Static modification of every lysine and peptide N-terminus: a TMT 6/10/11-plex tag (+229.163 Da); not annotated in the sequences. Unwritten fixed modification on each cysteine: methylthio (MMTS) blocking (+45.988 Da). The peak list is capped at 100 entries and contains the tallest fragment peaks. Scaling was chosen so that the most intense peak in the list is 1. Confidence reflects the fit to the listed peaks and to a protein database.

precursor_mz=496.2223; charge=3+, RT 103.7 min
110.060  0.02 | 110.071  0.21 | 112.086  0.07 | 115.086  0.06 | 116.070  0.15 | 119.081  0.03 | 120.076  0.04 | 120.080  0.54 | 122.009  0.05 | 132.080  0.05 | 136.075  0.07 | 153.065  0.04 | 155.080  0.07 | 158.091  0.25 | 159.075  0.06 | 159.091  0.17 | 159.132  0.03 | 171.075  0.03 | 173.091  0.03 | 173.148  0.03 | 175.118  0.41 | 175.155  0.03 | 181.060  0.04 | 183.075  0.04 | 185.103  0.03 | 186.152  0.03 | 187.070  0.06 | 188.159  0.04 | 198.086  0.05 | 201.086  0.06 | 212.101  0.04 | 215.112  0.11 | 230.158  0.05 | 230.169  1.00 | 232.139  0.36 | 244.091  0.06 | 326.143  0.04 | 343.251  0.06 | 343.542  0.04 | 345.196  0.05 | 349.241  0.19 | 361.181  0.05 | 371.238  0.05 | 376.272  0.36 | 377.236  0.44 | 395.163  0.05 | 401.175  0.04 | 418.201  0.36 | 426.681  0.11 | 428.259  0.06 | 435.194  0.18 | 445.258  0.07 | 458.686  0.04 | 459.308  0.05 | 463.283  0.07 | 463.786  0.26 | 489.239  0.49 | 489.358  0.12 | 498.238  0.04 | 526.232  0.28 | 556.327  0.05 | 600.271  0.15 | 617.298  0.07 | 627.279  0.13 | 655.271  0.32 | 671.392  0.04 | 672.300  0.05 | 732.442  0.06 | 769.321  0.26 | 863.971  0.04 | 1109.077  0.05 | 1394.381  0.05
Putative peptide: FCENTQAGEGR
How sure: high
Chemical formula: C57[13C]4H96N17[15N]O21S2; Mass error: -6.2 ppm; Explained intensity: 62%; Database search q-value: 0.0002; Neutral mass: 1485.645 Da; Order taken from the database: none
Matched peaks: [(112.086, "Imm-R-NH3"), (120.080, "Imm-F"), (158.091, "y1-NH3"), (159.075, "GE-CO internal"), (175.118, "y1"), (187.070, "GE internal"), (215.112, "y2-NH3"), (230.169, "whole tag"), (232.139, "y2"), (244.091, "EN internal"), (349.241, "a1"), (361.181, "y3"), (377.236, "b1"), (401.175, "y4-NH3"), (418.201, "y4"), (489.239, "y5"), (498.238, "a2"), (526.232, "b2"), (600.271, "y6-NH3"), (617.298, "y6"), (627.279, "a3"), (655.271, "b3"), (769.321, "b4")]

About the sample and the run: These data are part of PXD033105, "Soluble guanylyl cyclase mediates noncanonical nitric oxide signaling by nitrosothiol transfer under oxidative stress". Species in the dataset: Mus musculus and Rattus norvegicus. Protease for the digest: trypsin. Recorded on Q Exactive HF.